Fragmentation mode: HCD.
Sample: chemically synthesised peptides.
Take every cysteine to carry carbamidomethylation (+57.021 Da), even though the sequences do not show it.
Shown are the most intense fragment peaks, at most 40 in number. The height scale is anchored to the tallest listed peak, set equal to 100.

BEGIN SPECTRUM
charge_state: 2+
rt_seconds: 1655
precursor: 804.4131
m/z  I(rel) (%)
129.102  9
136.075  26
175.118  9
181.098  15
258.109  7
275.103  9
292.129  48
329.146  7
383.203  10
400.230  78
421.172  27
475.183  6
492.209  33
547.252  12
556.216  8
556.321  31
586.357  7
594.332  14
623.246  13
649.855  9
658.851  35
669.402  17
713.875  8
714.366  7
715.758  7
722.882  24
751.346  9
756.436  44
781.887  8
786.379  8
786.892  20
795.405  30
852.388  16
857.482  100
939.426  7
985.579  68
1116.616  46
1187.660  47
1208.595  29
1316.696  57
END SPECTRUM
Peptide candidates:
- YQEAMKTSLGVPQR [99%]
Elemental formula: C69H114N20O22S
Theoretical neutral mass: 1606.8137 Da
Mass error: -1.3 ppm
Measured neutral mass: 1606.812 Da
What each peak is: 136.075 [imm(Y)], 175.118 [y1], 258.109 [internal-QE], 275.103 [b2-NH3], 292.129 [b2], 329.146 [internal-QEA], 383.203 [y3-NH3], 400.230 [y3], 421.172 [b3], 475.183 [b4-NH3], 492.209 [b4], 556.321 [y5], 594.332 [y11^2], 623.246 [b5], 649.855 [y12-H2O^2], 658.851 [y12^2], 669.402 [y6], 713.875 [y13-H2O^2], 714.366 [y13-NH3^2], 722.882 [y13^2], 751.346 [b6], 756.436 [y7], 795.405 [precursor-H2O^2], 852.388 [b7], 857.482 [y8], 939.426 [b8], 985.579 [y9], 1116.616 [y10], 1187.660 [y11], 1208.595 [b11], 1316.696 [y12]